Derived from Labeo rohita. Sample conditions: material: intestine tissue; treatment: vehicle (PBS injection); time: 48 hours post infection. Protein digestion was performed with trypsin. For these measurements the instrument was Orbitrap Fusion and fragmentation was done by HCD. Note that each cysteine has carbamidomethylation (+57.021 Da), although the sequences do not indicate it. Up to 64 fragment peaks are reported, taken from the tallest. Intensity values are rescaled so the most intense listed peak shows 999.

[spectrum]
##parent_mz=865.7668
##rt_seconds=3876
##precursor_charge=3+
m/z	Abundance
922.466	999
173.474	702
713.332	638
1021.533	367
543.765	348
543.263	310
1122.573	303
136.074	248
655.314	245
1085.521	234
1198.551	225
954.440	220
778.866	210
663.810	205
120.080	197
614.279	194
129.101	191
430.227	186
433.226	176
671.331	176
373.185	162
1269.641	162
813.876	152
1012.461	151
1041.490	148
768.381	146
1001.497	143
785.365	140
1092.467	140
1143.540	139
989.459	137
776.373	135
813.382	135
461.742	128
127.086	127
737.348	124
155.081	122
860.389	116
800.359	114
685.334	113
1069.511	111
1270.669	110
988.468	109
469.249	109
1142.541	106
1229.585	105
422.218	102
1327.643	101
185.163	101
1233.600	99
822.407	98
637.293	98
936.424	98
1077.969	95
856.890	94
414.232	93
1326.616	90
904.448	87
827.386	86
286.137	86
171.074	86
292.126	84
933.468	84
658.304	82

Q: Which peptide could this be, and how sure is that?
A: YQGQHVPGSPFQFTVGPLGEGGAHK (99%)

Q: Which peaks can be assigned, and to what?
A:
ion	m/z
y5	469.249
y7 +GE	655.314
y8 +L	768.381
y9++ +P	433.226
y10 +G	922.466
y10++	461.742
y11 +V	1021.533
y12 +T	1122.573
y13 +F	1269.641
b2 +YQ	292.126
b6	713.332
b9 +PGS	954.440
b11 +PF	1198.551
b12 +Q	1326.616
b12++	663.810
b13++ +F	737.348
y1-H2O	129.101
y7-H2O	637.293
y10-H2O	904.448
y19-NH3++	933.468
b9-H2O	936.424
b14-H2O++	778.866
b16-H2O++	856.890
a6	685.334
internal PG-CO	127.086
internal PG	155.081
internal PFQ	373.185
Imm-F	120.080
Imm-Y	136.074

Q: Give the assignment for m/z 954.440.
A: You are looking at b9 at m/z 954.440, which corresponds to the first 9 residues (YQGQHVPGS), charge 1+.

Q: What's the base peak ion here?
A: That peak, m/z 922.466, is y10: the last 10 residues (GPLGEGGAHK), charge 1+.

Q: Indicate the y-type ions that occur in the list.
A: y5, y7, y8, y9, y10, y11, y12 and y13.

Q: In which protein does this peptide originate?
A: Filamin-A-like isoform X2 (ROHU_022969, A0A498MUQ8), residues 2057 to 2081; the same sequence is also encoded elsewhere (other genes: 1).